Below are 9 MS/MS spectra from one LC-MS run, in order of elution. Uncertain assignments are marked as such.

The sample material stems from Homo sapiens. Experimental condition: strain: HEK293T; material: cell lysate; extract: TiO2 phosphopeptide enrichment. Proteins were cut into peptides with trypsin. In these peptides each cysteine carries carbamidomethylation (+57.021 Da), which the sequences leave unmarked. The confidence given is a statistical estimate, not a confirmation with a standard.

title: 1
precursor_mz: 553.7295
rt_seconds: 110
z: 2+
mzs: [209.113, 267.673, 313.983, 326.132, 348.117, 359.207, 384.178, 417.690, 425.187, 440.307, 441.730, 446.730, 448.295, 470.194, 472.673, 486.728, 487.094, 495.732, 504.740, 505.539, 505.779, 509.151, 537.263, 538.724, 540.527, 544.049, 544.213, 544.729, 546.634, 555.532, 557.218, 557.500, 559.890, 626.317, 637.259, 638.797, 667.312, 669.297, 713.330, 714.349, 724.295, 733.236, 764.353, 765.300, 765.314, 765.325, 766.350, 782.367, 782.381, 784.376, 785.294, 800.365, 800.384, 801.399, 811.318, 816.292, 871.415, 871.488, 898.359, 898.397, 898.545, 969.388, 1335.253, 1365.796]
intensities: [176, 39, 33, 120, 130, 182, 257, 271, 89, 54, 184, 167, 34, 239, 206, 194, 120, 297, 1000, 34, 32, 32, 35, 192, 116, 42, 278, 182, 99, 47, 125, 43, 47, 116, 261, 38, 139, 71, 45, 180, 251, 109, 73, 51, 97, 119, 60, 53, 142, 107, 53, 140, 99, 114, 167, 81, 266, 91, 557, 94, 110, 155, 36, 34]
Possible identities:
  HASSSPES(+79.97)PK: 0.98
Stretches of unproven order: P6-K10
What each peak is: y5 at 637.259; y6 at 724.295; y7 at 811.318; y8 at 898.359; y9 at 969.388; b5 at 470.194; y6-H3PO4 at 626.317; y8-H3PO4 at 800.384; y9-H3PO4 at 871.415; b8-H3PO4 at 765.314; precursor-H3PO4++ at 504.740; precursor-H2O++ at 544.729

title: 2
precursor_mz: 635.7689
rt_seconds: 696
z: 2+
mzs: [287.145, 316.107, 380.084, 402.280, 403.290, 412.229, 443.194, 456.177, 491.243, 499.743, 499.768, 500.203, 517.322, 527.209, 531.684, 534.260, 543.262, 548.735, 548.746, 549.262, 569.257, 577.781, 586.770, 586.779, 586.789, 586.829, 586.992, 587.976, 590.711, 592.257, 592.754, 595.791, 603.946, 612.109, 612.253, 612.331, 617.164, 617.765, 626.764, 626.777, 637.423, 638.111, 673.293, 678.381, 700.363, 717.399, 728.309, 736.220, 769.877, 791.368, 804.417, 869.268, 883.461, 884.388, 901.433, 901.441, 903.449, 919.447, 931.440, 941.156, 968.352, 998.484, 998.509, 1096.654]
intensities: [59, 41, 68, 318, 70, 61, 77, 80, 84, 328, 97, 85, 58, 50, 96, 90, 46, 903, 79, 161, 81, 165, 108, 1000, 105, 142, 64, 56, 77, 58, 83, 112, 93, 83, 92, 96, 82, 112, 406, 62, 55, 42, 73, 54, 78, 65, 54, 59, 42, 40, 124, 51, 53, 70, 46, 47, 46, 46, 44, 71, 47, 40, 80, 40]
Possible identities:
  SSPDS(+79.97)AEDVRK: 0.85
  SS(+79.97)PDSAEDVRK: 0.10
These differ only in where the modification sits.
Peptide ends: one end was not made by the enzyme
Stretches of unproven order: A6-D8, V9-K11
What each peak is (top candidate): y3 at 402.280; y6 at 717.399; y7 at 884.388; y8++ at 500.203; y9++ at 548.735; y10++ at 592.257; b8 at 869.268; y6-NH3 at 700.363; y8-H3PO4 at 901.441; y9-H3PO4 at 998.484; y9-H3PO4++ at 499.743; y10-H3PO4++ at 543.262; b5-H3PO4 at 456.177; b6-H3PO4 at 527.209; b7-H2O at 736.220; precursor-H3PO4++ at 586.779; precursor-H2O++ at 626.764; PDS(+79.97) internal at 380.084; y10++ 13C at 592.754

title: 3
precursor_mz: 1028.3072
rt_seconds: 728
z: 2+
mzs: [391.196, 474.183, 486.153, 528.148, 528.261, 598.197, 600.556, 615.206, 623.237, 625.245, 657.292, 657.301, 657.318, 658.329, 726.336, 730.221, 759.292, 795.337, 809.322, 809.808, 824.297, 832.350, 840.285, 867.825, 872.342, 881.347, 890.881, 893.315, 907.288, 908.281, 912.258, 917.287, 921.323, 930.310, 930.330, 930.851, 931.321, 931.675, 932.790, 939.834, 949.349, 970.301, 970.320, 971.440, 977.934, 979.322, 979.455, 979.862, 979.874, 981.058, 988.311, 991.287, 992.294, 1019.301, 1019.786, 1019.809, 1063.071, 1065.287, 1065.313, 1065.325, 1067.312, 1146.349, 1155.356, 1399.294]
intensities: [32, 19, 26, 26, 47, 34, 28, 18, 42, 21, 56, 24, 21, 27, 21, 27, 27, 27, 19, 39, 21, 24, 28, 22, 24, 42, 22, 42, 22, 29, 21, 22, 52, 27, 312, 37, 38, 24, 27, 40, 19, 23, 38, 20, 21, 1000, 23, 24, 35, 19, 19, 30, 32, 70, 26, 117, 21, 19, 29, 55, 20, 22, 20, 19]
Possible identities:
  KFDHES(+79.97)S(+79.97)PGT(+79.97)DEDKS(+79.97)G: 0.85
  another sequence or form: 0.15
Stretches of unproven order: K1-D3, P8-T10, D13-K14, S15-G16
What each peak is: y4 at 486.153; y5 at 615.206; y6 at 730.221; y9 at 1065.313; y11 at 1399.294; b3 at 391.196; b4 at 528.261; b5 at 657.301; b6 at 824.297; b7 at 991.287; b14++ at 907.288; b7-H3PO4 at 893.315; precursor-H3PO4++ at 979.322; precursor-H2O++ at 1019.301; precursor-NH3++ at 1019.786; b7 13C at 992.294; precursor-H2O++ 13C at 1019.809

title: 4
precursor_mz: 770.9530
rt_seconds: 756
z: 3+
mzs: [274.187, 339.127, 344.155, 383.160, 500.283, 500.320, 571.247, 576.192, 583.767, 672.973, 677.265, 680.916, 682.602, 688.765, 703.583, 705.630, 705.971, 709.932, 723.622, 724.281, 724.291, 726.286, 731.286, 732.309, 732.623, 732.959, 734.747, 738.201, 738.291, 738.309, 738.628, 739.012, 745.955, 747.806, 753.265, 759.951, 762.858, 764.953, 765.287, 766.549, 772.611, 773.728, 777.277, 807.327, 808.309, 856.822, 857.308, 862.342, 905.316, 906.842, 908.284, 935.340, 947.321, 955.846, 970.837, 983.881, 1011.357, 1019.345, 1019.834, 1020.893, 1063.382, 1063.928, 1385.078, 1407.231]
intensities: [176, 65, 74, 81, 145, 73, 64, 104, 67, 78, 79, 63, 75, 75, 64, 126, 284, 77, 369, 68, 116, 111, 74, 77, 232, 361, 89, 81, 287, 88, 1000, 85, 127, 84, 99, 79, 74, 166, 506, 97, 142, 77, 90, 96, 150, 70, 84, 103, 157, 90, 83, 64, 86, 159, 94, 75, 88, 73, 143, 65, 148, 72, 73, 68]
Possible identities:
  GQSQTS(+79.97)PDHRSDTS(+79.97)S(+79.97)PEVR: 0.45
  GQSQTS(+79.97)PDHRSDT(+79.97)SS(+79.97)PEVR: 0.15
  GQSQTSPDHRS(+79.97)DTS(+79.97)S(+79.97)PEVR: 0.10
  another sequence or form: 0.30
These differ only in where the modification sits.
What each peak is (top candidate): y2 at 274.187; y4 at 500.283; y7 at 935.340; y14++ at 905.316; y15++ at 955.846; y17++ at 1063.382; b12++ at 688.765; b17++ at 1019.345; y12-H3PO4++ at 724.291; y15-H3PO4++ at 906.842; y15-NH3++ at 947.321; y16-NH3++ at 1011.357; b4-H2O at 383.160; b6-H3PO4 at 571.247; b15-H3PO4++ at 857.308; precursor-H3PO4+++ at 738.291; precursor-H2O+++ at 764.953; precursor-NH3+++ at 765.287; QSQ internal at 344.155

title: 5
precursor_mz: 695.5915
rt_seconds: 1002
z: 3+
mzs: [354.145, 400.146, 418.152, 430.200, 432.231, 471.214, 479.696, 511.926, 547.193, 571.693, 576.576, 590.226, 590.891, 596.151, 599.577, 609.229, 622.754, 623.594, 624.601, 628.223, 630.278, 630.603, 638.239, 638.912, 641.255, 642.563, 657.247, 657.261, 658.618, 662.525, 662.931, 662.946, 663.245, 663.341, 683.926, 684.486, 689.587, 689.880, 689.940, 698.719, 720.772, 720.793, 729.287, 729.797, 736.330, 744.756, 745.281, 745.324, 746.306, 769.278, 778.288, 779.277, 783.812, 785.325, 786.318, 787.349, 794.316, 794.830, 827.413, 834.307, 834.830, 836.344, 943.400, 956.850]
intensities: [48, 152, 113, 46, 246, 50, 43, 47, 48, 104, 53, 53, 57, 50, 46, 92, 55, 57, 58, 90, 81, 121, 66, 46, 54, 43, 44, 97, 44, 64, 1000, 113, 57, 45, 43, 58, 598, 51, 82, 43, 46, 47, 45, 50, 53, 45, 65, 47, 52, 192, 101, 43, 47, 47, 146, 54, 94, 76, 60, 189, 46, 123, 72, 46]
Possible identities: unidentified

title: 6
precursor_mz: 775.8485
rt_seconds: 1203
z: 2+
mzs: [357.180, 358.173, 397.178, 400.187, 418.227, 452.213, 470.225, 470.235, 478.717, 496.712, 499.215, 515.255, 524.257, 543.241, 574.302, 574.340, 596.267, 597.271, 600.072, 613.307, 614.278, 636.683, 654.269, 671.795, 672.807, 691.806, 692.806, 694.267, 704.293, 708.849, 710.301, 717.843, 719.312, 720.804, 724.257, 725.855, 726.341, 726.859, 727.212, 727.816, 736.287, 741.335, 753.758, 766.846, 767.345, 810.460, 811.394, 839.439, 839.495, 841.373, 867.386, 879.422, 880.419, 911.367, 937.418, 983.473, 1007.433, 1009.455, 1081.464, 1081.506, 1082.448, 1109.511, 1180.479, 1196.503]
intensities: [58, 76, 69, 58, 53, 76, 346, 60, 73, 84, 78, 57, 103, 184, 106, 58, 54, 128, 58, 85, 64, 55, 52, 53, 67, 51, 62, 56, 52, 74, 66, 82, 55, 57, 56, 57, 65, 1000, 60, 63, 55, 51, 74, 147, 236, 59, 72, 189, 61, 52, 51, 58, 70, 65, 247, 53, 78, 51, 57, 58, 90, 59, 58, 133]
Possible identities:
  PASVDGSPVS(+79.97)PSTNR: 0.70
  PASVDGSPVSPS(+79.97)TNR: 0.10
  another sequence or form: 0.20
These differ only in where the modification sits.
What each peak is (top candidate): y5 at 574.302; y8 at 937.418; y10 at 1081.464; y11 at 1196.503; y13++ at 691.806; b5 at 470.225; b7 at 614.278; y6-NH3 at 724.257; y8-H3PO4 at 839.439; y9-NH3 at 1007.433; y10-H3PO4 at 983.473; b5-H2O at 452.213; b7-H2O at 596.267; b10-H3PO4 at 879.422; precursor-H3PO4++ at 726.859; precursor-H2O++ at 766.846; precursor-NH3++ at 767.345; PSTN internal at 400.187

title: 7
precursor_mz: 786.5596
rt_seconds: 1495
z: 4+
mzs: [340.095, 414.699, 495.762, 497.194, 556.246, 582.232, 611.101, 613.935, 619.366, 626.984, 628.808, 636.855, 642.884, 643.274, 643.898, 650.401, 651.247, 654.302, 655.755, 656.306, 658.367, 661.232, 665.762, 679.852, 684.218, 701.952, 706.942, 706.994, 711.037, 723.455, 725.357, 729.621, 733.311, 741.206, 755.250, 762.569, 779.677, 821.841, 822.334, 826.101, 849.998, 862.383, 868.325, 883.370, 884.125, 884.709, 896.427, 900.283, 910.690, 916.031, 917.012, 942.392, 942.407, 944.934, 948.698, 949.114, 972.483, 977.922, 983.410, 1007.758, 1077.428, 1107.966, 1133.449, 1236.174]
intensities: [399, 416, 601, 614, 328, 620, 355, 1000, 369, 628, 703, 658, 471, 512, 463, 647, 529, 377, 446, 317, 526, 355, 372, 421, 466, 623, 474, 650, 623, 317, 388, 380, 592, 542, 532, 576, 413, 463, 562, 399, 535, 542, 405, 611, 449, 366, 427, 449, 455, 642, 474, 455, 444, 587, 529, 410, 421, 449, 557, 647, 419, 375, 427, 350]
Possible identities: not identified

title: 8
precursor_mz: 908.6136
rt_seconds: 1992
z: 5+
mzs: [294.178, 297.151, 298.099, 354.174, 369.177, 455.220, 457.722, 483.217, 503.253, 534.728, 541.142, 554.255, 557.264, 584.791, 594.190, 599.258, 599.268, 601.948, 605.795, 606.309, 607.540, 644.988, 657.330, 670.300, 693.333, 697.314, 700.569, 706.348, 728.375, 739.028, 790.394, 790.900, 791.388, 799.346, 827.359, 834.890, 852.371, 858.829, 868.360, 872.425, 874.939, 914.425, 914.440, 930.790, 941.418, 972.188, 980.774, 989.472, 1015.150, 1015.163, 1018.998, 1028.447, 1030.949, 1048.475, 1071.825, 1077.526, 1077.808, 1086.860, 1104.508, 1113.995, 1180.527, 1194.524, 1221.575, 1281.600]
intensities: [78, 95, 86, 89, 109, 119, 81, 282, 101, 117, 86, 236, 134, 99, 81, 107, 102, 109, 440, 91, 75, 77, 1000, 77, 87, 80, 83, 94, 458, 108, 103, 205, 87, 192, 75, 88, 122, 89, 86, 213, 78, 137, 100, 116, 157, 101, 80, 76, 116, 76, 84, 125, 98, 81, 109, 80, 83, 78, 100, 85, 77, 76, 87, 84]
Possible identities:
  CSPRSSVHSECVM(+15.99)MPVVLGDHVSSSTFPRMHYSSHYDTR: 0.35
  another sequence or form: 0.65
What each peak is: y4 at 554.255; y8 at 1028.447; y22-H2O++ at 1281.600; b4-H2O at 483.217; b20-H2O++ at 1113.995

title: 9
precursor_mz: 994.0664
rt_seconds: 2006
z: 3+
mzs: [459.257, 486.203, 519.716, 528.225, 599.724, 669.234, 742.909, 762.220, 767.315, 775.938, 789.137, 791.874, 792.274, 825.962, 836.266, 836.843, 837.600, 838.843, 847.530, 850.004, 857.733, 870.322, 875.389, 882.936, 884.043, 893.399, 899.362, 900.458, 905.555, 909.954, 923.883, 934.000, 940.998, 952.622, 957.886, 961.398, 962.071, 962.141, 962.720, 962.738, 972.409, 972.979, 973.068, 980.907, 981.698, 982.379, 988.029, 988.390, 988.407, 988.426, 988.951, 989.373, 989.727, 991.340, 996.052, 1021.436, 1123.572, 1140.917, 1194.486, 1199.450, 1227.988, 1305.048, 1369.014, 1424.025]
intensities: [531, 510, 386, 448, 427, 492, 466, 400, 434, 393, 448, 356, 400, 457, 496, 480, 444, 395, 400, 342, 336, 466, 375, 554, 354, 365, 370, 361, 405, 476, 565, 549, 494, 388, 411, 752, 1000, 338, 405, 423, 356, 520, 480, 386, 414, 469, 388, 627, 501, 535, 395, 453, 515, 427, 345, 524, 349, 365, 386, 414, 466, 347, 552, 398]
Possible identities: no peptide assigned